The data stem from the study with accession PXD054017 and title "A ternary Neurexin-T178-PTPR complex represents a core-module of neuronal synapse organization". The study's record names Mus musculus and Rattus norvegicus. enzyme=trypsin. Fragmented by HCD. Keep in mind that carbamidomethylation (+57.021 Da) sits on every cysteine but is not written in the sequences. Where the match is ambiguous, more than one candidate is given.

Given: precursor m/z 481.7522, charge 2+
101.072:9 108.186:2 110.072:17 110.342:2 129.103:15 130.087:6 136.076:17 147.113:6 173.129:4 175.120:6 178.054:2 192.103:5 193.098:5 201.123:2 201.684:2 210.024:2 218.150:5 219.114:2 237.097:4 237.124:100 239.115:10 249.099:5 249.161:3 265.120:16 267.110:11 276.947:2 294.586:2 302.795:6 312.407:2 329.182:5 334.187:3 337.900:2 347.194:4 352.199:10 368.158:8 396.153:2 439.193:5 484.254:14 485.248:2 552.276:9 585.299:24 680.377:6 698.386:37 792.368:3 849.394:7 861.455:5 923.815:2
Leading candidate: TYLTHEAK
Match probability: 99%
Elemental formula: C43H67N11O14
Calculated monoisotopic mass: 961.4869 Da
Error: +3.1 ppm
Explained intensity: 79%
Peptide ends: one end was not made by the enzyme
Order not shown by the fragments: none
Peak identities:
* 110.072 = imm H
* 129.103 = y1-H2O
* 130.087 = y1-NH3
* 136.076 = imm Y
* 147.113 = y1
* 201.123 = y2-NH3
* 218.150 = y2
* 237.124 = a2
* 239.115 = internal-TH
* 249.099 = internal-HE-H2O
* 265.120 = b2
* 267.110 = internal-HE
* 329.182 = y3-H2O
* 334.187 = internal-LTH-H2O
* 347.194 = y3
* 352.199 = internal-LTH
* 368.158 = internal-THE
* 439.193 = internal-THEA
* 484.254 = y4
* 585.299 = y5
* 680.377 = y6-H2O
* 698.386 = y6
* 861.455 = y7